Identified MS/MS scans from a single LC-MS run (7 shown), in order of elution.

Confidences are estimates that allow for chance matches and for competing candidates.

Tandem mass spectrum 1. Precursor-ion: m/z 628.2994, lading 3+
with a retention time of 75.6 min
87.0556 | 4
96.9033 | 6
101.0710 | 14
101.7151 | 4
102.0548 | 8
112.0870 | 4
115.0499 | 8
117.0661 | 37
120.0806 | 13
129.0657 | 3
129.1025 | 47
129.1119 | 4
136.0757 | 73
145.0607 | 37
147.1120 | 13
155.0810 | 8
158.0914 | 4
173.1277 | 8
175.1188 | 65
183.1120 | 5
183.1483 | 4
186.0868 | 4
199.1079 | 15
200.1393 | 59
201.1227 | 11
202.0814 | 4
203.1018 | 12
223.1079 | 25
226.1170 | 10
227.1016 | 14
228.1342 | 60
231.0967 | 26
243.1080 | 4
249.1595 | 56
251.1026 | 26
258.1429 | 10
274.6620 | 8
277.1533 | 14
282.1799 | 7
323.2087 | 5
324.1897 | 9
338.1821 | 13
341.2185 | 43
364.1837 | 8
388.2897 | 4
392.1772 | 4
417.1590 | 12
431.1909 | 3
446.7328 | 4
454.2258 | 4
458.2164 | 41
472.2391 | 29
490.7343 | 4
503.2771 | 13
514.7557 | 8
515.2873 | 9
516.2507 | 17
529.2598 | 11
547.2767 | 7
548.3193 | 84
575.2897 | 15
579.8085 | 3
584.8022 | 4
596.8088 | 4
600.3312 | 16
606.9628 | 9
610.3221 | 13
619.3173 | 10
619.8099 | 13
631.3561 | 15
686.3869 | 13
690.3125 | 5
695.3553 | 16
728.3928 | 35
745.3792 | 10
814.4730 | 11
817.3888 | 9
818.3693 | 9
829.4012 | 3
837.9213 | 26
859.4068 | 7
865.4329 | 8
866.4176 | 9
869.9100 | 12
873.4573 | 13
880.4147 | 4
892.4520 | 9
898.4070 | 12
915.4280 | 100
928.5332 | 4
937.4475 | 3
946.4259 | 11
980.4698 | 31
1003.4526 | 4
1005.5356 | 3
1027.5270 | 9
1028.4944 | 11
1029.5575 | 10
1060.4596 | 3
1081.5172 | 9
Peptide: SGGGTRPGFEGGQM[Oxidation]PLYR (99%)
PTMs: oxidation on M14
Backbone bonds with an ion: 11 of 17
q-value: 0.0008
Order taken from the database: S1-G2, G4-R6, P7-F9, P15-L16
Labelled peaks:
immonium Q 101.0710
immonium E 102.0548
immonium R-NH3 112.0870
a2 117.0661
immonium F 120.0806
immonium R 129.1119
immonium Y 136.0757
b2 145.0607
y1-NH3 158.0914
y1 175.1188
b3 202.0814
GGQ internal 243.1080
y4^2+ 274.6620
y2 338.1821
PGFE internal 431.1909
b6 516.2507
y4 548.3193
prec-CH4SO^3+ 606.9628
y5-CH4SO 631.3561
y5 695.3553
b9 817.3888
y16-CH4SO^2+ 837.9213
y16^2+ 869.9100
y8-CH4SO 873.4573
y8 937.4475
b10 946.4259
b11 1003.4526
b12 1060.4596

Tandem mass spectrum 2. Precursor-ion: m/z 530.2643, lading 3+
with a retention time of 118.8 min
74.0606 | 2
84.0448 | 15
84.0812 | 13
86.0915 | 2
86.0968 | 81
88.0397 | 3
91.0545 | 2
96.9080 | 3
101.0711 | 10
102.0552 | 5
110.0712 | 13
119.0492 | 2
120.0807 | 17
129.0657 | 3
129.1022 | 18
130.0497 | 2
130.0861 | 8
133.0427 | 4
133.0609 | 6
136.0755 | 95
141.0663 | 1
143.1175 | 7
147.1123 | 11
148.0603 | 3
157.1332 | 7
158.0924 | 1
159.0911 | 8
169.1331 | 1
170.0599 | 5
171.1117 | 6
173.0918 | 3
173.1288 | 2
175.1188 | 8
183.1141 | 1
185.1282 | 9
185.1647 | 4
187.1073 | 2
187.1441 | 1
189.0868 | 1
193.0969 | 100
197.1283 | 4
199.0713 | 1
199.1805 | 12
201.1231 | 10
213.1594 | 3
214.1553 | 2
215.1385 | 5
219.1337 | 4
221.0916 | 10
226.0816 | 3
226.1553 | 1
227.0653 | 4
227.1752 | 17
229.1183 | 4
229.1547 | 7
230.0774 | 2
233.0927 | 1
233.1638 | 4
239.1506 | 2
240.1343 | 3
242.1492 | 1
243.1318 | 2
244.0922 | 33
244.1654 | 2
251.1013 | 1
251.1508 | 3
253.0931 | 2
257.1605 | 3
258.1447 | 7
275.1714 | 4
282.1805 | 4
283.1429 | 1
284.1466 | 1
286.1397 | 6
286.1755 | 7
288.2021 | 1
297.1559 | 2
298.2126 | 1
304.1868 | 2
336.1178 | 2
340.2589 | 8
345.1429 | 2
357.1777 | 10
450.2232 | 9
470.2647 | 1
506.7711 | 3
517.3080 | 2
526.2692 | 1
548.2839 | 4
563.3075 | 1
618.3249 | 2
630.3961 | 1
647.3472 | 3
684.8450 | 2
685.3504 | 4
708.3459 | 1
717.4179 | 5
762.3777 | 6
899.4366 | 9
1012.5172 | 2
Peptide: GYDQIIHDVC[Carbamidomethyl]IQK (99%)
PTMs: carbamidomethylation on C10
Backbone bonds with an ion: 10 of 12
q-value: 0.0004
Order taken from the database: G1-Y2, C10-I11
Labelled peaks:
y1^2+ 74.0606
immonium Q-NH3 84.0448
immonium K-NH3 84.0812
immonium L/I 86.0968
immonium D 88.0397
immonium Q 101.0711
immonium H 110.0712
y1-H2O 129.1022
y1-NH3 130.0861
immonium C(cam) 133.0427
immonium Y 136.0755
y1 147.1123
a2 193.0969
II-CO internal 199.1805
QI-CO internal 214.1553
b2 221.0916
II internal 227.1752
QI internal 242.1492
DQ internal 244.0922
IH internal 251.1508
HD internal 253.0931
y2-H2O 257.1605
y2-NH3 258.1447
y2 275.1714
b3 336.1178
DQI internal 357.1777
y7^2+ 450.2232
y8^2+ 506.7711
y4 548.2839
y9^2+ 563.3075
y10-H2O^2+ 618.3249
y5 647.3472
y11^2+ 684.8450
y6 762.3777
y7 899.4366
y8 1012.5172

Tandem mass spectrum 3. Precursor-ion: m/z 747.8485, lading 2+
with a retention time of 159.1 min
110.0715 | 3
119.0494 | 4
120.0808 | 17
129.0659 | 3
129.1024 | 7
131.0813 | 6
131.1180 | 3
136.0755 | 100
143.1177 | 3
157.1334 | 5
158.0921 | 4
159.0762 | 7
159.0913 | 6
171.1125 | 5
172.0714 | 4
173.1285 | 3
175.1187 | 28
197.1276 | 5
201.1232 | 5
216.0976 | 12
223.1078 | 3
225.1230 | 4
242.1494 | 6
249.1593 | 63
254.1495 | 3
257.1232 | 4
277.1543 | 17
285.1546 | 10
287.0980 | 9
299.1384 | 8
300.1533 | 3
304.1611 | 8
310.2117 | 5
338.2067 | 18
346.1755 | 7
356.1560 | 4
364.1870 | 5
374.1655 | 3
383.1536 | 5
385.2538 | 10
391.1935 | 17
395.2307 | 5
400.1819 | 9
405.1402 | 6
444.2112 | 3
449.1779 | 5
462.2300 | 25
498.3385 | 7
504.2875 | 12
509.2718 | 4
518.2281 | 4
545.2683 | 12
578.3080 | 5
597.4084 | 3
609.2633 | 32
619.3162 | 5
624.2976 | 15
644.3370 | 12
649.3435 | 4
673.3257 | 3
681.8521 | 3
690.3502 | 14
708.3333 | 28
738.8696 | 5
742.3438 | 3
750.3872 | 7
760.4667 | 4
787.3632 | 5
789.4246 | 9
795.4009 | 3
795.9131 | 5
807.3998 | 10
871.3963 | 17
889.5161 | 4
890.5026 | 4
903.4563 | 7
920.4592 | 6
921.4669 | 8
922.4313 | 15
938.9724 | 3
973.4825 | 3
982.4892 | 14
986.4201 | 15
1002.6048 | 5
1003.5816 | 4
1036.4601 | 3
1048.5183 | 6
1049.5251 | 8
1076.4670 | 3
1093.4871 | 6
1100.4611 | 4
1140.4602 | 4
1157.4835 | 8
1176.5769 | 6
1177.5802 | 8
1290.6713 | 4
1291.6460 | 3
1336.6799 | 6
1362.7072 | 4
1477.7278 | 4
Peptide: [Gln->pyro-Glu]-QLLGNDYVM[Oxidation]ASER (99%)
PTMs: cyclisation to pyroglutamate on the N-terminus and oxidation on M9
Backbone bonds with an ion: 11 of 12
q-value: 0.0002
Order taken from the database: Q1-L2
Labelled peaks:
immonium Y 136.0755
y1-NH3 158.0921
y1 175.1187
a2 197.1276
b2 225.1230
LGN internal 285.1546
GND internal 287.0980
y2 304.1611
a3 310.2117
b3 338.2067
y3-NH3 374.1655
y3 391.1935
b4 395.2307
LGND internal 400.1819
y4 462.2300
b5 509.2718
y5-CH4SO 545.2683
y5 609.2633
b6 624.2976
y6-CH4SO 644.3370
y6 708.3333
b7 787.3632
y7-CH4SO 807.3998
y7 871.3963
y8-CH4SO 922.4313
y8 986.4201
y10-CH4SO 1093.4871
y9 1100.4611
y10-NH3 1140.4602
y10 1157.4835

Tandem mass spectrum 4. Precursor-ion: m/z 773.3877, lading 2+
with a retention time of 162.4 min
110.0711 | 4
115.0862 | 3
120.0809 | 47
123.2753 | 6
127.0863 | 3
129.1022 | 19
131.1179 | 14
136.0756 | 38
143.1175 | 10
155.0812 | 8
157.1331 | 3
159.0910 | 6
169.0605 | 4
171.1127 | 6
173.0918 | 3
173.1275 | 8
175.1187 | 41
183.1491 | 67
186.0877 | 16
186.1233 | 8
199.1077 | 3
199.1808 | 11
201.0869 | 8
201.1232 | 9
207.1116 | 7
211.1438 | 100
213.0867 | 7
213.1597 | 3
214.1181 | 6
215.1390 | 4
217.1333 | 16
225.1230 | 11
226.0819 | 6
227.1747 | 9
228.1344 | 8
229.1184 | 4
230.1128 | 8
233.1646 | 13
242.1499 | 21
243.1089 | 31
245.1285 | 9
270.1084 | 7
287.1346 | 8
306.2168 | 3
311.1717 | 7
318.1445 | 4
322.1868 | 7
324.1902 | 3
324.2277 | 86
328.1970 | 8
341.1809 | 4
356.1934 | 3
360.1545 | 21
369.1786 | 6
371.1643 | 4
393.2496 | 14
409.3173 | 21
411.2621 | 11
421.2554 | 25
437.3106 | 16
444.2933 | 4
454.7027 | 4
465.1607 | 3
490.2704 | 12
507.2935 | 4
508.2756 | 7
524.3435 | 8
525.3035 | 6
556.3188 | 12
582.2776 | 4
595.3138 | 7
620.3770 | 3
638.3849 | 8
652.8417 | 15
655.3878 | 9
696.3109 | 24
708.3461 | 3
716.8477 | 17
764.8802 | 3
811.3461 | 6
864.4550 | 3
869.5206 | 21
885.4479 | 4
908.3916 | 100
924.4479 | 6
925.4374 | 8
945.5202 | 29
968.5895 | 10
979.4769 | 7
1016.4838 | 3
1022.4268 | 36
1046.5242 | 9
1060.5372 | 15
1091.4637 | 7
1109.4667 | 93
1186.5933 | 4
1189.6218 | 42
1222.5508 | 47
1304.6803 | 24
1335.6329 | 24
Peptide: LPLLSNPDC[Carbamidomethyl]DVFR (99%)
PTMs: carbamidomethylation on C9
Backbone bonds with an ion: 11 of 12
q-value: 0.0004
Order taken from the database: C9-D10
Labelled peaks:
immonium F 120.0809
LS-CO internal 173.1275
y1 175.1187
a2 183.1491
LL-CO internal 199.1808
LS internal 201.1232
b2 211.1438
PD internal 213.0867
LL internal 227.1747
b3-H2O 306.2168
y2 322.1868
b3 324.2277
a4 409.3173
PLLS internal 411.2621
y3 421.2554
b4 437.3106
y7^2+ 454.7027
b5 524.3435
PLLSN internal 525.3035
b6-H2O 620.3770
b6 638.3849
y5 696.3109
y12^2+ 716.8477
prec-NH3^2+ 764.8802
y6 811.3461
y7 908.3916
y8 1022.4268
y9-H2O 1091.4637
y9 1109.4667
y10 1222.5508
y11 1335.6329

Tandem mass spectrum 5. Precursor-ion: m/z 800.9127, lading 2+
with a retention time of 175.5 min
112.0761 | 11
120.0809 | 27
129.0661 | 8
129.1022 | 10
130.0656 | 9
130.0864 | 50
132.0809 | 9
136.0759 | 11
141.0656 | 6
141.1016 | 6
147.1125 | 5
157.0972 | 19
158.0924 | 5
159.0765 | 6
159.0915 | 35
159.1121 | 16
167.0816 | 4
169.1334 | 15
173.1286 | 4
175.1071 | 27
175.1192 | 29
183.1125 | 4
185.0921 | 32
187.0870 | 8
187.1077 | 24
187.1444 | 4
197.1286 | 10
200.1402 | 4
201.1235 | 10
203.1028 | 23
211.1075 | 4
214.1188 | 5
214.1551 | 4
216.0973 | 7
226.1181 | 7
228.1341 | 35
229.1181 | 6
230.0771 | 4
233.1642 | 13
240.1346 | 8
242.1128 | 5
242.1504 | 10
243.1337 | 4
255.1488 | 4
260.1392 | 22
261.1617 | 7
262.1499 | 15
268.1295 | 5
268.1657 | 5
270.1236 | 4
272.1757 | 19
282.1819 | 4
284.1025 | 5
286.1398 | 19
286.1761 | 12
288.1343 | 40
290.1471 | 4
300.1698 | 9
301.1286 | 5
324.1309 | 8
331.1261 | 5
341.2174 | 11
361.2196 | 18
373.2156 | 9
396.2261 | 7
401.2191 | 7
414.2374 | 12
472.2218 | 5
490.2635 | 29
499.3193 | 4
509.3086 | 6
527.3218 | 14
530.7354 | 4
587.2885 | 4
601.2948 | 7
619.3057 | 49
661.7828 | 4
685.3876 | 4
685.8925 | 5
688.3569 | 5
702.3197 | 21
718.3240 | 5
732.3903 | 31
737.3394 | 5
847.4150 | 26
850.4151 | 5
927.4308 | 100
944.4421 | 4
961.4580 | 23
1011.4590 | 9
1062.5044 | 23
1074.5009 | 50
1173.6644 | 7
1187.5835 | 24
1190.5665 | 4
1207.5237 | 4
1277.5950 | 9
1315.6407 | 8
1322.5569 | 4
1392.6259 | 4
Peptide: SVVQLFPQPWEDR (99%)
PTMs: none
Backbone bonds with an ion: 8 of 12
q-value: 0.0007
Order taken from the database: S1-V2, P7-Q8, P9-E11
Labelled peaks:
immonium F 120.0809
y1-NH3 158.0924
immonium W 159.0915
a2 159.1121
y1 175.1192
b2 187.1077
b3-H2O 268.1657
b3 286.1761
y2 290.1471
VQL internal 341.2174
b4-H2O 396.2261
b4 414.2374
b5-H2O 509.3086
b5 527.3218
y5 702.3197
y7 927.4308
y8 1074.5009
y9 1187.5835
y10 1315.6407
Another precursor seems to contribute: TTTWIWNLHADAHDFDSQTNDLEEVSR [z=4] - b2 203.1028, y2 262.1499, y3 361.2196, y4 490.2635, y5 619.3057, y6 732.3903, y7 847.4150, y8 961.4580, y9 1062.5044, y10 1190.5665, y11 1277.5950, y12 1392.6259

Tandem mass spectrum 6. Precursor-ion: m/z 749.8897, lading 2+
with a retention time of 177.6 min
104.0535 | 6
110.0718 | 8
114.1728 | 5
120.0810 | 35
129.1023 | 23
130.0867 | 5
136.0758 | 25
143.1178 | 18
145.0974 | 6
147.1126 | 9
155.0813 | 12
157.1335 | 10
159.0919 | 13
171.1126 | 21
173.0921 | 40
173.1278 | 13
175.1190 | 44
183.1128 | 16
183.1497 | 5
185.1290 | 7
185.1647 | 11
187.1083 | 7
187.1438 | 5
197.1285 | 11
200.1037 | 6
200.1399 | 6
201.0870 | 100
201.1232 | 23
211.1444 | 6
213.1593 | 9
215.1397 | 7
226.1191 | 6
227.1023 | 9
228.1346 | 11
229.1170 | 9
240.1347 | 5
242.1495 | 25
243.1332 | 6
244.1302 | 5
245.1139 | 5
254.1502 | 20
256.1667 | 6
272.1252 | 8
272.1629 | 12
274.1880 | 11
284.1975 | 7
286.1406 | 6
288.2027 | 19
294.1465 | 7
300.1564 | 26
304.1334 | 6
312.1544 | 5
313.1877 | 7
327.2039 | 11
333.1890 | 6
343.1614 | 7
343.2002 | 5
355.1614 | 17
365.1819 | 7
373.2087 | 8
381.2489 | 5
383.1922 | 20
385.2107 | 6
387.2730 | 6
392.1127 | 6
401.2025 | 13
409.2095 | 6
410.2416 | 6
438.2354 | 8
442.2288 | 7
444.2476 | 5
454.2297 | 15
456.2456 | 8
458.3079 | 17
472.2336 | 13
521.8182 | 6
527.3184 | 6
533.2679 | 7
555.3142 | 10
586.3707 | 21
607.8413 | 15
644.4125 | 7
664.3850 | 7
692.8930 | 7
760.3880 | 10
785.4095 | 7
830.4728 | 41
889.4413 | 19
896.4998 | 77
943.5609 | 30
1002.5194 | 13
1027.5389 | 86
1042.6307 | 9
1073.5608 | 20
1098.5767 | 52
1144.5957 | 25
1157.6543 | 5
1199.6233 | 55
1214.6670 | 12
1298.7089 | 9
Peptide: AEVTAMFYQALVR (99%)
PTMs: none
Backbone bonds with an ion: 10 of 12
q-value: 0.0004
Order taken from the database: A1-E2, F7-Y8
Labelled peaks:
immonium M 104.0535
immonium F 120.0810
immonium Y 136.0758
AL-CO internal 157.1335
a2 173.0921
VT-CO internal 173.1278
y1 175.1190
VT-H2O internal 183.1128
AL internal 185.1290
LV-CO internal 185.1647
QA internal 200.1037
b2 201.0870
VT internal 201.1232
LV internal 213.1593
EV internal 229.1170
a3 272.1629
y2 274.1880
ALV internal 284.1975
b3 300.1564
TAM internal 304.1334
QAL internal 313.1877
a4 373.2087
b4-H2O 383.1922
y3 387.2730
b4 401.2025
b5-H2O 454.2297
y4 458.3079
y5 586.3707
y7 896.4998
y8 1027.5389
y9 1098.5767
y10 1199.6233

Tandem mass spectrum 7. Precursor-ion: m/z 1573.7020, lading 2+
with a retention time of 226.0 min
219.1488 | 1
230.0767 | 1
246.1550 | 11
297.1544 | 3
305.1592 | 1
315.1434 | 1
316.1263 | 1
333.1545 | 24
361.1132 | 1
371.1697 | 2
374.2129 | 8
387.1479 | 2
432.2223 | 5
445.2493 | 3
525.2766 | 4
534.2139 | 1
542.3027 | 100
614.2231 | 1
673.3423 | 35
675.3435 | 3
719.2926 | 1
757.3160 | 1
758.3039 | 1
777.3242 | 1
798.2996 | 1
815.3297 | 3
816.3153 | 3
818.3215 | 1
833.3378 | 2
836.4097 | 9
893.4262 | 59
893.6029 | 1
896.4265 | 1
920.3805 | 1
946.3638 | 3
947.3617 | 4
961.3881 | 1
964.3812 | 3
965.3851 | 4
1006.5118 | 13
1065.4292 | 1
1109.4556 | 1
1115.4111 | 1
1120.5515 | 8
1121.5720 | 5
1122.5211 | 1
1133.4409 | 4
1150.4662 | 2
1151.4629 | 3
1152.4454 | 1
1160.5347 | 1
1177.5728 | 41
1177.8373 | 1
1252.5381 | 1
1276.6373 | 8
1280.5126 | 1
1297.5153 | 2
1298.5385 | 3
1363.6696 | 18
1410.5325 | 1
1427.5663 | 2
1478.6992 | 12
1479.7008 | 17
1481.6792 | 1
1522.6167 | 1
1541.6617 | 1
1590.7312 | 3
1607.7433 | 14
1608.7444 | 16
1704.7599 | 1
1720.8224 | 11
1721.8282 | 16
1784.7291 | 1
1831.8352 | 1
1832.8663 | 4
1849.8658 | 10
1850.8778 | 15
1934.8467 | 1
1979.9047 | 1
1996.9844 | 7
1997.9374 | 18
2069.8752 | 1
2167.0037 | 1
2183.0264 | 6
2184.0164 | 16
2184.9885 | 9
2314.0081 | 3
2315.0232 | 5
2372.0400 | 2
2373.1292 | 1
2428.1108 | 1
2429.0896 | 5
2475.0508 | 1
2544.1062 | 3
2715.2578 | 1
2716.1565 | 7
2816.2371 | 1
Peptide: NAFVGDDGGMWFELEDSVGNIGFM[Oxidation]PAQAR (99%)
PTMs: oxidation on M24
Backbone bonds with an ion: 21 of 28
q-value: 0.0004
Order taken from the database: N1-F3, G5-D7, F23-M24, A28-R29
Labelled peaks:
DGG internal 230.0767
y2 246.1550
PAQ internal 297.1544
a3 305.1592
b3-H2O 315.1434
b3-NH3 316.1263
b3 333.1545
DGGM internal 361.1132
y3 374.2129
VGDD internal 387.1479
b4 432.2223
y4 445.2493
y5-NH3 525.2766
y5 542.3027
b7 719.2926
b8-H2O 758.3039
b9-H2O 815.3297
b9-NH3 816.3153
b9 833.3378
y7 836.4097
y8 893.4262
b10-H2O 946.3638
b10 964.3812
b10 M+1 965.3851
y9 1006.5118
y10 1120.5515
b11-NH3 1133.4409
b11 1150.4662
y11 1177.5728
y12 1276.6373
b12 1297.5153
y13 1363.6696
y14 1478.6992
y14 M+1 1479.7008
b14-NH3 1522.6167
y15 1607.7433
y15 M+1 1608.7444
y16 1720.8224
y16 M+1 1721.8282
y17 1849.8658
y17 M+1 1850.8778
y18-NH3 1979.9047
y19 2183.0264
y22 2428.1108

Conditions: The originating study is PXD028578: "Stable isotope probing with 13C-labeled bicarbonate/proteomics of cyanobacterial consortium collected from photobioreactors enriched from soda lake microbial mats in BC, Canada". The material is from Phormidium sp. OSCR. Recorded for this sample: material: cell pellet; treatment: 13C-bicarbonate (2% 13C); setting: stirred photobioreactor, 16:8 h light:dark. Protease for the digest: trypsin. Recorded with HCD fragmentation (instrument: Q Exactive).